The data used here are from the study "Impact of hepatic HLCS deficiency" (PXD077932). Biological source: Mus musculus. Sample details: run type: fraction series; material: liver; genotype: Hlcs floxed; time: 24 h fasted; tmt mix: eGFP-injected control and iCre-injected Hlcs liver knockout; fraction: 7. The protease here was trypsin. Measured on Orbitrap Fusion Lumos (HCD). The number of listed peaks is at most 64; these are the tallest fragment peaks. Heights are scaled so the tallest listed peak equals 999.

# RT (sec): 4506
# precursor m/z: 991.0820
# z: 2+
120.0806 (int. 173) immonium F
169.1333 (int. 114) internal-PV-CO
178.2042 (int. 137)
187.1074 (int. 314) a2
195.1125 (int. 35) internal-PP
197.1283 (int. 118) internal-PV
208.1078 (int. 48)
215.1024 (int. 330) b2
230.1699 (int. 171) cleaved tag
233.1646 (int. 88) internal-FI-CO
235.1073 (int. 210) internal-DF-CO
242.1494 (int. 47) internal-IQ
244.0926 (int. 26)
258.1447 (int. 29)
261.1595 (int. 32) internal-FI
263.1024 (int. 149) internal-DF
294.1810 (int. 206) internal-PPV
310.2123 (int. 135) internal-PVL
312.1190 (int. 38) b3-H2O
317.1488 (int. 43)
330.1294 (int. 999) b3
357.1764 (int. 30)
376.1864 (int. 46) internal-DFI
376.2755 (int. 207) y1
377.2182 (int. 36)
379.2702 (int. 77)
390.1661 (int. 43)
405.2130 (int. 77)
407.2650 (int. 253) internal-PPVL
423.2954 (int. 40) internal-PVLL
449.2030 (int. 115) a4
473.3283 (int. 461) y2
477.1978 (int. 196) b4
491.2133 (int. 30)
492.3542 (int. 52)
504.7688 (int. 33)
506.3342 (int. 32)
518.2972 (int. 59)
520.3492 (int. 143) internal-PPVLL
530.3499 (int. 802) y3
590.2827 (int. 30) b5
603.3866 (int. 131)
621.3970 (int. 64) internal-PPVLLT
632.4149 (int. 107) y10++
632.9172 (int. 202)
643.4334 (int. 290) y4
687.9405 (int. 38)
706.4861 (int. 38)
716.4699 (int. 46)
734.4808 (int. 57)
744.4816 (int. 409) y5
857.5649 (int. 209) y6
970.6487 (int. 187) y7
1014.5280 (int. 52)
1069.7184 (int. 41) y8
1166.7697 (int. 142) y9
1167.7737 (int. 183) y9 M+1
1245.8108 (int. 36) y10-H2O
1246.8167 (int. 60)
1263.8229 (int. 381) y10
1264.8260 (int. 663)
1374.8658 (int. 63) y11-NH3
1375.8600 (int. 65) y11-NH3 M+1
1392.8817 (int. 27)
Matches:
#1 DVDFIQPPVLLTLGPK(tmt), near certain
Modifications: a TMT 6/10/11-plex tag on K16
Formula: C91[13C]4H154N19[15N]O25
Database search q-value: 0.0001
Taxon: Mus musculus
Observed mass: 1980.149 Da